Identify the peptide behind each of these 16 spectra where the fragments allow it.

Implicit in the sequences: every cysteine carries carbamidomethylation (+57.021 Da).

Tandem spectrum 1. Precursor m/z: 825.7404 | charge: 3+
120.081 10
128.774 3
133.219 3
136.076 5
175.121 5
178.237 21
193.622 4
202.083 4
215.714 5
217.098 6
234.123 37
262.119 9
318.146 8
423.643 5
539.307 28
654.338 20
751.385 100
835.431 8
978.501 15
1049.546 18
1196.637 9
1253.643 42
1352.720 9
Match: NFSNLETPGYVGFANLPN(deam)QVHR [confident]
Formula: C111H163N31O34
Bonds covered: 11 of 21
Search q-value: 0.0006
Stretches of unproven order: N1-F2, S3-T7, P8-Y10, N15-L16, Q19-H21
Annotation: 120.081: F immonium, 136.076: Y immonium, 175.121: y1, 202.083: int. SN, 234.123: a2, 262.119: b2, 318.146: int. PGY, 539.307: y4, 654.338: y5, 751.385: y6, 835.431: y15++, 978.501: y8, 1049.546: y9, 1196.637: y10, 1253.643: y11, 1352.720: y12

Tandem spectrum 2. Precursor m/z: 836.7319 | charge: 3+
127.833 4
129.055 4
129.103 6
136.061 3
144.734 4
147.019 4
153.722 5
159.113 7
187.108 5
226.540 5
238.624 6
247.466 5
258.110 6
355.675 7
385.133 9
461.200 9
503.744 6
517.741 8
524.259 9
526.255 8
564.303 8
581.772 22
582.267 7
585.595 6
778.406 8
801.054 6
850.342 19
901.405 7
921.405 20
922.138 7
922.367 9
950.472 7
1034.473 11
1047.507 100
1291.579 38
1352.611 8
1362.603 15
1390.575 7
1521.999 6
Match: SVEMHHEALQEAVPGDN(deam)VGFNVK [likely]; or SVEMHHEALQEAVPGDNVGFN(deam)VK [unlikely]
Localization is not certain.
Annotation (top candidate): 129.103: y1-H2O, 159.113: a2, 187.108: b2, 258.110: int. QE, 385.133: int. PGDN(deam), 461.200: b8++, 517.741: b9++, 524.259: y10++, 564.303: y5, 581.772: b10++, 778.406: y7, 850.342: b7, 921.405: b8, 950.472: y9, 1034.473: b9, 1047.507: y10, 1291.579: b11, 1362.603: b12

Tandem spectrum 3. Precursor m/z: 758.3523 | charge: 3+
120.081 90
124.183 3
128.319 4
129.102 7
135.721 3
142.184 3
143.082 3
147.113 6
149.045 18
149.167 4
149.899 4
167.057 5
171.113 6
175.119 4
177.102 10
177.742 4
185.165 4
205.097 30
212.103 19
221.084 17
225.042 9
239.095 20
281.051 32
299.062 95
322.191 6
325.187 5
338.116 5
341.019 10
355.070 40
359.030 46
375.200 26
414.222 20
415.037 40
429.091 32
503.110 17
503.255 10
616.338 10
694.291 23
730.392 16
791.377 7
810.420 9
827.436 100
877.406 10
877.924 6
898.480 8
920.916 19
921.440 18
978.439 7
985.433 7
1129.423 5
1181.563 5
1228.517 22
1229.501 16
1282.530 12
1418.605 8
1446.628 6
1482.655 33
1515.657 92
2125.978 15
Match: FGLDSTAVGDEGGFAPNIQNNK with a sodium ion in place of a proton (+21.982 Da) (unlocalised) [probable]
Annotation: 120.081: F immonium, 129.102: y1-H2O, 147.113: y1, 171.113: int. GL, 177.102: a2, 205.097: b2, 212.103: int. PN, 325.187: int. PNI, 375.200: y3, 414.222: y7++, 503.255: y4, 616.338: y5, 730.392: y6, 791.377: y15++, 810.420: y7-NH3, 827.436: y7, 877.406: y17++, 898.480: y8, 920.916: y18++, 978.439: y19++, 985.433: b10, 1228.517: b13, 1446.628: b15, 1482.655: y14, 2125.978: y21

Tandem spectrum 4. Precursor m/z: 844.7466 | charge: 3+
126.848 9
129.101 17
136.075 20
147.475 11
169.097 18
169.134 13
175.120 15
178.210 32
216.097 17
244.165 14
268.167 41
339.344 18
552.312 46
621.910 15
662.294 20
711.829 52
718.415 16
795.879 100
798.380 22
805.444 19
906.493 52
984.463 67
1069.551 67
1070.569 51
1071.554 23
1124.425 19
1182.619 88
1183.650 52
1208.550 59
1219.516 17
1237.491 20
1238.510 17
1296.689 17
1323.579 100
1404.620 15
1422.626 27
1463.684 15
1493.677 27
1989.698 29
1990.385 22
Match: TNSWYGNN(deam)DALIIYTSGTTSKPK [possible]; or TNSWYGN(deam)NDALIIYTSGTTSKPK [possible]
Localization is not certain.
Annotation (top candidate): 129.101: y1-H2O, 136.075: Y immonium, 216.097: b2, 244.165: y2, 718.415: y7, 805.444: y8, 906.493: y9, 1069.551: y10, 1124.425: b10, 1182.619: y11, 1219.516: b11-H2O, 1237.491: b11, 1463.684: b13

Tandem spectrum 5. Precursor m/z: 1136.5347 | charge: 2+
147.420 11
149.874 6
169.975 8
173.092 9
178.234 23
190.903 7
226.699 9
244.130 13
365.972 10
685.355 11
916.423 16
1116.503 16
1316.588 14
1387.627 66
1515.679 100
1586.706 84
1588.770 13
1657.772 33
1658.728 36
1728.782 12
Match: TAAVAEAAAGAAEAAEGGGGGGGGEVGR isolated at M+1 [probable]
Formula: C90H147N31O38
Bonds covered: 10 of 27
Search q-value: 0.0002
Protein match: Uncharacterized protein LOC113503803 (LOC113503803, A0A7E5WLZ4)
Stretches of unproven order: T1-A2, V4-E6, G10-A11, E13-A14, A15-E16, G17-R28
Annotation: 173.092: b2, 244.130: b3, 685.355: b8, 916.423: y12, 1116.503: y14, 1316.588: y16, 1387.627: y17, 1515.679: y19, 1586.706: y20, 1657.772: y21, 1728.782: y22

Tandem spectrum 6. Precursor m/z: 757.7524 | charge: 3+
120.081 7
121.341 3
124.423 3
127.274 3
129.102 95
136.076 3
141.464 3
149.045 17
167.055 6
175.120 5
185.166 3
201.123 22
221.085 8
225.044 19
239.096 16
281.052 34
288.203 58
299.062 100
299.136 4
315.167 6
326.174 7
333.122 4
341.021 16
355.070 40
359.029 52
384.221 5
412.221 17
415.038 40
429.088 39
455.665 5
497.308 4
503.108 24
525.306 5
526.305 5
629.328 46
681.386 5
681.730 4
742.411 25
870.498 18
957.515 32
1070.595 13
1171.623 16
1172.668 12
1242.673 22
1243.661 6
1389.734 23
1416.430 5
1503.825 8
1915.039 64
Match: DIKPSNILFATAEKLPEDIR isolated at M+1 [confident]
Formula: C102H168N26O32
Bonds covered: 11 of 19
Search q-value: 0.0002
Protein match: Ribosomal protein S6 kinase (LOC113497899, A0A7E5VZH6)
Stretches of unproven order: D1-I2, P4-L8, A12-E13, P16-D18
Annotation: 120.081: F immonium, 175.120: y1, 201.123: a2, 288.203: y2, 299.136: int. PSN, 315.167: y5++, 412.221: int. PSNI, 525.306: int. PSNIL, 526.305: int. PSNIL M+1, 629.328: y5, 681.386: y18+++, 742.411: y6, 870.498: y7, 957.515: y17++, 1070.595: y9, 1171.623: y10, 1242.673: y11, 1389.734: y12

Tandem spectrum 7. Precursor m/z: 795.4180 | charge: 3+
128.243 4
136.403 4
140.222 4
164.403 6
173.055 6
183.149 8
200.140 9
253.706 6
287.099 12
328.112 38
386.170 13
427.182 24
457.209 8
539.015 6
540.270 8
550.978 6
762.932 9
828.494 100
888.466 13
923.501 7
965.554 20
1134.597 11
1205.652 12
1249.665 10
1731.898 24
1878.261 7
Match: not identified

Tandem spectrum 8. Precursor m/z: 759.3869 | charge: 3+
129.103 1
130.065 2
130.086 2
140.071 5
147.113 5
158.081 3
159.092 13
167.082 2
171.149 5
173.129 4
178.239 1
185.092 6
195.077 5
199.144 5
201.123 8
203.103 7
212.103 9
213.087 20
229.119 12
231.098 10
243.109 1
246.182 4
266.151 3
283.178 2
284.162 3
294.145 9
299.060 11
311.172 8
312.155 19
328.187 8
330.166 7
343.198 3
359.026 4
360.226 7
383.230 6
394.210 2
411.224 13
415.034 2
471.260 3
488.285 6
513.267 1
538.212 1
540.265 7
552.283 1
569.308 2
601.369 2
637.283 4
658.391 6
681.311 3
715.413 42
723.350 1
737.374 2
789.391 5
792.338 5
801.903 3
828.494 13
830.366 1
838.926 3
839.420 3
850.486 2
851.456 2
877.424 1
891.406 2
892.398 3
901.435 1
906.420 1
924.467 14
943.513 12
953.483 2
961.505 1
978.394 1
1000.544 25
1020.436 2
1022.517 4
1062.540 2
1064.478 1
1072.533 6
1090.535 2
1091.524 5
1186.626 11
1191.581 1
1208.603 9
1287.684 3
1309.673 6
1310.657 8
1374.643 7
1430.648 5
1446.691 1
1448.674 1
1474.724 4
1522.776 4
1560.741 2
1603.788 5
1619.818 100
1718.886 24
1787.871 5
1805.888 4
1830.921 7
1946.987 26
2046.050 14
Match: unknown

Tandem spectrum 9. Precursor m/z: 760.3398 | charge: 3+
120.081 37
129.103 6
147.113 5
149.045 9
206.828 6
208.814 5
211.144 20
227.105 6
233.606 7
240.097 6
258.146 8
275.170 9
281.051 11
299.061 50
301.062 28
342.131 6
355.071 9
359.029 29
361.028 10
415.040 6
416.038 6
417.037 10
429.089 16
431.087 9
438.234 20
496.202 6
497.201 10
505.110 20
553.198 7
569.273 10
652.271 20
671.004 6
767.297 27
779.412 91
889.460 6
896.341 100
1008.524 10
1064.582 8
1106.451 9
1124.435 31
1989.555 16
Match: N(deam)GHNEVDEPMFTQPLMYQK [probable]; or NGHN(deam)EVDEPMFTQPLMYQK [unlikely]
Localization is not certain.
Formula: C99H147N25O33S2
Bonds covered: 12 of 18
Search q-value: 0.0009
Protein match: 2-oxoglutarate dehydrogenase, mitochondrial (LOC113495459, A0A7E5VP95)
Stretches of unproven order: N1-E5, T12-Q13, P14-L15
Annotation (top candidate): 120.081: F immonium, 129.103: y1-H2O, 147.113: y1, 211.144: int. PL, 227.105: int. EP, 258.146: y2-NH3, 275.170: y2, 342.131: int. DEP, 438.234: y3, 497.201: b9++, 553.198: b5, 569.273: y4, 652.271: b6, 767.297: b7, 779.412: y6, 896.341: b8, 1008.524: y8, 1124.435: b10

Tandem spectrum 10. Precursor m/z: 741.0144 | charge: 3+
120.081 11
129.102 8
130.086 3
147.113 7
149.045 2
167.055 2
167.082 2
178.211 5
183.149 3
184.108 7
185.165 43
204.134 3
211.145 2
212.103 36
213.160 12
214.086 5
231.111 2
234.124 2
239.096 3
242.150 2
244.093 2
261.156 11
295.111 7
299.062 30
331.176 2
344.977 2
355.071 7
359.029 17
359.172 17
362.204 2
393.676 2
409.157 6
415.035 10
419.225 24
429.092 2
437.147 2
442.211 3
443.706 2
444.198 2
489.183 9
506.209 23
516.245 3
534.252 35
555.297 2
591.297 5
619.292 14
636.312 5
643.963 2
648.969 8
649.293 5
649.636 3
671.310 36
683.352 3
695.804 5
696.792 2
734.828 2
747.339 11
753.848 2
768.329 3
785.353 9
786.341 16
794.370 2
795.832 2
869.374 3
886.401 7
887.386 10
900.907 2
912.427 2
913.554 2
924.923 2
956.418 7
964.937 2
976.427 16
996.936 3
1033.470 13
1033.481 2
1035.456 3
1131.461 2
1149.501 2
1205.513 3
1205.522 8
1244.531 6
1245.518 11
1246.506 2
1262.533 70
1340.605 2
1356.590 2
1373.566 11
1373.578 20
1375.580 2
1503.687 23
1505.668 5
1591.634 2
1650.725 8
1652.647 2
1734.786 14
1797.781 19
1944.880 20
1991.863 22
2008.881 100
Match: VIPNFM(ox)LQGGDFTNHN(deam)GTGGK [confident]
Formula: C96H145N27O32S
Bonds covered: 18 of 20
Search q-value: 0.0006
Stretches of unproven order: V1-I2, G10-D11
Annotation: 120.081: F immonium, 129.102: y1-H2O, 130.086: y1-NH3, 147.113: y1, 183.149: int. IP-CO, 184.108: int. PN-CO, 185.165: a2, 204.134: y2, 211.145: int. IP, 212.103: int. PN, 213.160: b2, 242.150: int. LQ, 261.156: y3, 295.111: int. FM(ox), 359.172: int. PNF, 362.204: y4, 409.157: int. NFM(ox), 419.225: y5, 443.706: y9++, 506.209: int. PNFM(ox), 516.245: y6-H2O, 534.252: y6, 619.292: int. PNFM(ox)L, 671.310: y7, 695.804: y14++, 768.329: y8-NH3, 785.353: y8, 869.374: y9-NH3, 886.401: y9, 956.418: y18++, 1033.470: y10, 1131.461: y11-NH3, 1205.522: y12, 1244.531: y13-H2O, 1245.518: y13-NH3, 1262.533: y13, 1373.566: y14-NH3, 1503.687: y15, 1650.725: y16, 1797.781: y17, 1944.880: y19-CH4SO, 1991.863: y19-NH3, 2008.881: y19

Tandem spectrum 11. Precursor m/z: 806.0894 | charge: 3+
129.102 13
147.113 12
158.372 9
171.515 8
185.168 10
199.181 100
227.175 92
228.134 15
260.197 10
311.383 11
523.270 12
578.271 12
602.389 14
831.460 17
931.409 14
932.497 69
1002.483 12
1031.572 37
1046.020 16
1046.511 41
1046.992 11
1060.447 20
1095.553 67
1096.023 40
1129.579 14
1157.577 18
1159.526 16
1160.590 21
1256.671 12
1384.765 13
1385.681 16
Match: ILVSCGRN(deam)AGQVEVTNDGATILK [likely]; or ILVSCGRNAGQ(deam)VEVTNDGATILK [unlikely]
Localization is not certain.
Protein match: T-complex protein 1 subunit beta (LOC113508363, A0A7E5X1U5)
Annotation (top candidate): 129.102: y1-H2O, 147.113: y1, 199.181: a2, 227.175: b2, 228.134: int. QV, 260.197: y2, 602.389: y6, 831.460: y8, 932.497: y9, 1002.483: y19++, 1031.572: y10, 1046.020: y20++, 1095.553: y21++, 1129.579: a11, 1157.577: b11, 1385.681: b13

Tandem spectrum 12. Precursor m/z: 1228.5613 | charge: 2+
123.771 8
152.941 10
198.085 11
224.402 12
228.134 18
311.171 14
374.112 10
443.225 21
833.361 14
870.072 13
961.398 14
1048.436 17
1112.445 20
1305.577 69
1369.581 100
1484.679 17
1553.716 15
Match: NLNTLCWAIGSISGATM(ox)EEDEK isolated at M+1 [possible]
Annotation: 228.134: b2, 443.225: b4, 1112.445: y10, 1305.577: y13-CH4SO, 1369.581: y13, 1553.716: y15

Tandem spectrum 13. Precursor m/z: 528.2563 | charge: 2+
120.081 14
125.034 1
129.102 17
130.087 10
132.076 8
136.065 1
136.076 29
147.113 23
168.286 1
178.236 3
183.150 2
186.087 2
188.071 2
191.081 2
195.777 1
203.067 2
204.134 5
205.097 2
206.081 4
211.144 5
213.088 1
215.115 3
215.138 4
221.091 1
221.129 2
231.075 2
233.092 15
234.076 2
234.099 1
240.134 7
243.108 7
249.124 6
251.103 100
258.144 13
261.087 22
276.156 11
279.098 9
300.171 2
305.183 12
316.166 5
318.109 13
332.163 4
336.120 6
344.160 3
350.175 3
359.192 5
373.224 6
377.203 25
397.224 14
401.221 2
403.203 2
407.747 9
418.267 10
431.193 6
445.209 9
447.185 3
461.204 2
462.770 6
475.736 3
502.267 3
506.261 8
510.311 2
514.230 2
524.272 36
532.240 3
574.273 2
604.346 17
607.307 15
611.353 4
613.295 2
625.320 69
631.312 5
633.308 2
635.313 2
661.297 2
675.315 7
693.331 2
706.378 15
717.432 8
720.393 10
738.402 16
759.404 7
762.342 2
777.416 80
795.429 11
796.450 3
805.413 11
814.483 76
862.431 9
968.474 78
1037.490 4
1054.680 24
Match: D(-h2o)YGLTFTEK [unlikely]; or DYGLT(-h2o)FTEK [unlikely]
Localization is not certain.
Annotation (top candidate): 120.081: F immonium, 129.102: y1-H2O, 130.087: y1-NH3, 136.076: Y immonium, 147.113: y1, 215.138: int. LT, 221.091: int. YG, 221.129: int. TF-CO, 233.092: a2, 249.124: int. TF, 258.144: y2-H2O, 261.087: b2, 276.156: y2, 318.109: b3, 359.192: y3-H2O, 377.203: y3, 431.193: b4, 506.261: y4-H2O, 514.230: b5-H2O, 524.272: y4, 532.240: b5, 607.307: y5-H2O, 625.320: y5, 661.297: b6-H2O, 720.393: y6-H2O, 738.402: y6, 762.342: b7-H2O, 777.416: y7-H2O, 795.429: y7

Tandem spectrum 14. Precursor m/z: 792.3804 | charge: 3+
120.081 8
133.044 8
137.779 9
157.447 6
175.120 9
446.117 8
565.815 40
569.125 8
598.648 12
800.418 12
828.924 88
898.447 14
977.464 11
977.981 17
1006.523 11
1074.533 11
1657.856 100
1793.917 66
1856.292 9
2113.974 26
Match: IFCCHGGLSPDLQGMEQIRR isolated at M+1 [probable]
Formula: C99H160N32O30S3
Bonds covered: 7 of 19
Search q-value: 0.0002
Stretches of unproven order: I1-F2, G7-D11, L12-R19
Annotation: 120.081: F immonium, 133.044: C(cam) immonium, 175.120: y1, 565.815: y9++, 800.418: y14++, 828.924: y15++, 977.464: y17++, 1793.917: y16, 2113.974: y18

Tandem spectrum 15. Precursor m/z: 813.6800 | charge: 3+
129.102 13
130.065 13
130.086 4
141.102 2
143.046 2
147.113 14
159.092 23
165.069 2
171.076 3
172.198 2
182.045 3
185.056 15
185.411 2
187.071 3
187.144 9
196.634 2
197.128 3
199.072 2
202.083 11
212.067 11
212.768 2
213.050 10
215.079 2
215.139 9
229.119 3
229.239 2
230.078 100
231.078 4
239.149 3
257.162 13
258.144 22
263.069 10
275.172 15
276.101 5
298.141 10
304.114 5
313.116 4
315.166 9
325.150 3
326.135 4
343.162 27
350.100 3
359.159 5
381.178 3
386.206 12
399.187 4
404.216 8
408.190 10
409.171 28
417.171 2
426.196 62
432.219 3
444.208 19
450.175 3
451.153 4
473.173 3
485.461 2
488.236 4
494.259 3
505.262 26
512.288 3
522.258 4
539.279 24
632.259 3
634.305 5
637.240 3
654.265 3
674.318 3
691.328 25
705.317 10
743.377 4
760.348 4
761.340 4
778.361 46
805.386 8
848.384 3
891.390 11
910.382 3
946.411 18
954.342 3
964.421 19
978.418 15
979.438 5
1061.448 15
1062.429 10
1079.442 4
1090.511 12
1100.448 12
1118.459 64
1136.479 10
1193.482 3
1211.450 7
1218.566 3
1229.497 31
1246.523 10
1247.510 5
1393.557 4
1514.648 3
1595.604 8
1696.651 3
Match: none found

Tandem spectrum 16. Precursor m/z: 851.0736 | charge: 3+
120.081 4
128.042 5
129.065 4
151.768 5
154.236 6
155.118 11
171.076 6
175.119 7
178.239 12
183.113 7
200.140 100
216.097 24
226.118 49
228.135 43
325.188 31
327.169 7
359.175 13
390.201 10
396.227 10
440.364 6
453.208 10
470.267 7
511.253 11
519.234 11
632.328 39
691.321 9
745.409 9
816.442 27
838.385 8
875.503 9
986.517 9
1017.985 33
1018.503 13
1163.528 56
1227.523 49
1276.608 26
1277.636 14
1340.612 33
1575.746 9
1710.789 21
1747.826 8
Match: NLMSAPQVADAILGNAM(ox)FTHYDR [probable]
Formula: C110H171N31O35S2
Bonds covered: 10 of 22
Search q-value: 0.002
Stretches of unproven order: N1-L2, S4-A5, P6-V8, A9-I12, G14-M17, T19-H20, Y21-D22
Annotation: 120.081: F immonium, 175.119: y1, 200.140: a2, 226.118: int. PQ, 228.135: b2, 325.188: int. PQV, 359.175: b3, 396.227: int. APQV, 453.208: y3, 511.253: int. PQVAD, 691.321: y5, 838.385: y6, 1017.985: y18++, 1163.528: y10-CH4SO, 1227.523: y10, 1276.608: y11-CH4SO, 1340.612: y11, 1710.789: y15

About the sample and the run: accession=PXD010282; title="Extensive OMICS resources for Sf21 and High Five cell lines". Organisms in this study: Spodoptera frugiperda and Trichoplusia ni. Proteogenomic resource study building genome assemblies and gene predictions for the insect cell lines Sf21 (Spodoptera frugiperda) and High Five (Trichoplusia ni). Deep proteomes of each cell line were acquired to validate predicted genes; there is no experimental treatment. Digestion was done with trypsin. The software merged each recognised isotope cluster into one peak at charge 1.